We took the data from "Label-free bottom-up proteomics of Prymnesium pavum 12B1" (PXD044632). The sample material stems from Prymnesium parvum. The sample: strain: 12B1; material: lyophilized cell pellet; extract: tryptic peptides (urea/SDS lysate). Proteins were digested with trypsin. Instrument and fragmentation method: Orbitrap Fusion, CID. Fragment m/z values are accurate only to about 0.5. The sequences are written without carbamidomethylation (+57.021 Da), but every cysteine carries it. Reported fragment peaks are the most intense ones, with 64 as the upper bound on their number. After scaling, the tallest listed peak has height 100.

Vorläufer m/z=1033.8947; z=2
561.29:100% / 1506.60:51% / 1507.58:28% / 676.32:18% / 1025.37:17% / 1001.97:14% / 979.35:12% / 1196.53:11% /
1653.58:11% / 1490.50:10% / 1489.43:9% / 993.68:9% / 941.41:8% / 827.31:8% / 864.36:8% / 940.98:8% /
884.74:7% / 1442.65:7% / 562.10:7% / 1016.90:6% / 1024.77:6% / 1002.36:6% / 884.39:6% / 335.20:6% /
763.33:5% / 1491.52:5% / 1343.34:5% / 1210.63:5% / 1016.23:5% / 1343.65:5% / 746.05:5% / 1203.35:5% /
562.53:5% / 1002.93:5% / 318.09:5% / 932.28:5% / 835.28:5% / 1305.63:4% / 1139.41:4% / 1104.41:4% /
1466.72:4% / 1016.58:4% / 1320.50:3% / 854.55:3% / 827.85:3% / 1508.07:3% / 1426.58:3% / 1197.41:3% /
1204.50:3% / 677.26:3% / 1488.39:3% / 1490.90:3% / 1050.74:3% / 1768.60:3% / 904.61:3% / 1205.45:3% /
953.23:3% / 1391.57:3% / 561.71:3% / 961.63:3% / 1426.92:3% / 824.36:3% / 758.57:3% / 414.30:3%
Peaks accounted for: y2+ +CR 335.20, y4+ +PE 561.29, y5+ +D 676.32, y6+ +S 763.33, y7+ +T 864.36, y8+ +D 979.35, y9+ +C 1139.41, y10+ +G 1196.53, y12+ +M(+15.99)M(+15.99) 1490.50, y13+ +Y 1653.58, y13++ 827.31, y14++ +N 884.39, y15++ +L 940.98, b4+ 414.30, b10+ 1203.35, b12+ +TS 1391.57, b13+ +D 1506.60, y2-NH3+ 318.09, b13-NH3+ 1489.43, y5+ isotope 677.26, y10+ isotope 1197.41, b10+ isotope 1204.50, b13+ isotope 1507.58
Ranked matches:
1) SVLNYM(+15.99)M(+15.99)GCDTSDPECR | almost certain, 99%
PTMs: oxidation on M6 and oxidation on M7; Calculated monoisotopic mass: 2065.7849 Da; Precursor mass error: -4.9 ppm; Protein: Uncharacterized protein (AB1Y20_017598, A0AB34JKP4); Residues: 30-46; Protein's organism: Prymnesium parvum; Measured neutral mass: 2065.775 Da; Residues whose order the peaks leave open: S1-V2, P14-E15, C16-R17